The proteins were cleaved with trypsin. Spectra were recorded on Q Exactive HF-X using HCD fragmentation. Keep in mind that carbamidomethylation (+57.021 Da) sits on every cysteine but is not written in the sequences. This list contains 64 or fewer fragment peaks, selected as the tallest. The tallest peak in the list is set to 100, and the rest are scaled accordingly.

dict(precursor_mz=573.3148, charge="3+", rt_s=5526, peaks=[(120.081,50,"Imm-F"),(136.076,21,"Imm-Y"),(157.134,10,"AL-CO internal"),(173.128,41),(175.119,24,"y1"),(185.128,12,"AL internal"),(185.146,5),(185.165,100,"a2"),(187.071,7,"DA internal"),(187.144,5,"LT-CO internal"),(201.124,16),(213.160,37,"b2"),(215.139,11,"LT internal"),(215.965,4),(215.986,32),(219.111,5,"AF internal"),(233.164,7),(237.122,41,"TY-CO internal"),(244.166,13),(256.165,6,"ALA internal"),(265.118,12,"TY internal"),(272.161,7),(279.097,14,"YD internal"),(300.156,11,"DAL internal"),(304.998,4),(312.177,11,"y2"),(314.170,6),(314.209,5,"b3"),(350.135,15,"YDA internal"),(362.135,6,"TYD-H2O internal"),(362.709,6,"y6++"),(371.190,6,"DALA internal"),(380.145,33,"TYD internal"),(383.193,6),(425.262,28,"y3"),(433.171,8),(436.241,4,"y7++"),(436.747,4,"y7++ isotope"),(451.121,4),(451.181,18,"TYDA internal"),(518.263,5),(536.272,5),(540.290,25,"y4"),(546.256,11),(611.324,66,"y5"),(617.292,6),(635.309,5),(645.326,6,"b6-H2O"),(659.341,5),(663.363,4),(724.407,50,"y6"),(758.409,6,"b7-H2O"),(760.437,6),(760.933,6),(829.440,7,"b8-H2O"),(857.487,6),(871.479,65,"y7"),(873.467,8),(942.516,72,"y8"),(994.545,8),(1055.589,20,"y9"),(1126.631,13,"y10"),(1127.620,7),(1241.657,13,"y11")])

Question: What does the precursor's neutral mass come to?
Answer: By the relation M = (m/z − 1.00728) × 3, M is 1716.923 Da.

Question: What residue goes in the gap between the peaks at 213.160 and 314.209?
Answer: A difference of 101.049 is observed; it matches threonine (T), residue mass 101.048.

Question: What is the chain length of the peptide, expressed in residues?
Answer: Peptide length = 15 residues.

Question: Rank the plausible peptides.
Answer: VLTYDALAFLADLHR (0.99)